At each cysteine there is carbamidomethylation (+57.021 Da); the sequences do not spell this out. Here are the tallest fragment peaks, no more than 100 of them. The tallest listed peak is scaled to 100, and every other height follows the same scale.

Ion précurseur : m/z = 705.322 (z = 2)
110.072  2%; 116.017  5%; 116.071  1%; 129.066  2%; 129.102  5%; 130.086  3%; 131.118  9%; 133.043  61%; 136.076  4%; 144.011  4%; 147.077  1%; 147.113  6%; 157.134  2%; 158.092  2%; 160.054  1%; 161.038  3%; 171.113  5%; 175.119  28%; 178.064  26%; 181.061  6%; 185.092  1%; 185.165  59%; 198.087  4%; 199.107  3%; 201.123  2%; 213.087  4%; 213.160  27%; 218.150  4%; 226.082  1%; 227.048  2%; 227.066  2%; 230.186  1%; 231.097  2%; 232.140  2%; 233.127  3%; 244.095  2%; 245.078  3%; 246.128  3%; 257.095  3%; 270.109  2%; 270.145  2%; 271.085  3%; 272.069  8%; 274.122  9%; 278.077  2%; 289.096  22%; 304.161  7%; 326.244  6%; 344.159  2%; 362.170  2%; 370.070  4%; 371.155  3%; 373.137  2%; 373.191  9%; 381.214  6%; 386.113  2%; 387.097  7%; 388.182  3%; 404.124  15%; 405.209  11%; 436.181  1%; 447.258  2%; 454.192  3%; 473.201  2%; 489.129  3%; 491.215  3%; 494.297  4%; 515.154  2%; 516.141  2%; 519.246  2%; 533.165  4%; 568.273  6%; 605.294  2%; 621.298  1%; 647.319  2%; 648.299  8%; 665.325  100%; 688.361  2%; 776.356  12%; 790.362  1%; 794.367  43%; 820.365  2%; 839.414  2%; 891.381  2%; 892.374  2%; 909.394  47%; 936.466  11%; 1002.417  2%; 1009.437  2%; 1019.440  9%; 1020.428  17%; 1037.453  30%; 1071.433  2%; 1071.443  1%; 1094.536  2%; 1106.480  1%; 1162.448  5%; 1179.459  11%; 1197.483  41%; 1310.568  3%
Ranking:
1. VLCQDEPYTER, 0.99
Elemental formula: C59H92N16O22S; Calculated monoisotopic mass: 1408.6293 Da; Share of listed intensity explained: 73%; Bond coverage: 10 of 10; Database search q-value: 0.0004; Species: Spodoptera frugiperda; Observed mass: 1408.629 Da
Fragment ions: 175.119 [y(1)] | 304.161 [y(2)] | 405.209 [y(3)] | 568.273 [y(4)] | 665.325 [y(5)] | 794.367 [y(6)] | 909.394 [y(7)] | 1037.453 [y(8)] | 1197.483 [y(9)] | 1310.568 [y(10)] | 213.160 [b(2)] | 373.191 [b(3)] | 1106.480 [b(9)] | 158.092 [y(1)-NH3] | 388.182 [y(3)-NH3] | 647.319 [y(5)-H2O] | 648.299 [y(5)-NH3] | 776.356 [y(6)-H2O] | 891.381 [y(7)-H2O] | 892.374 [y(7)-NH3] | 1019.440 [y(8)-H2O] | 1020.428 [y(8)-NH3] | 185.165 [a(2)] | 213.087 [int(TE-H2O)] | 227.066 [int(DE-H2O)] | 231.097 [int(TE)] | 245.078 [int(DE)] | 246.128 [int(LC-CO)] | 274.122 [int(LC)] | 289.096 [int(CQ)] | 344.159 [int(PYT-H2O)] | 362.170 [int(PYT)] | 373.137 [int(QDE)] | 404.124 [int(CQD)] | 491.215 [int(EPYT)] | 533.165 [int(CQDE)] | 133.043 [imm C(cam)] | 136.076 [imm Y]

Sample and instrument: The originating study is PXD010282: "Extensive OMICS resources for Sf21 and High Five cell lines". The study's record names Spodoptera frugiperda and Trichoplusia ni. Conditions of this sample: strain: Sf21; material: cells; extract: tryptic peptides, high pH reversed-phase prefractionated; method: MaxQuant Andromeda peak list, HCD FTMS. Enzyme used for proteolysis: trypsin. The software merged each recognised isotope cluster into one peak at charge 1.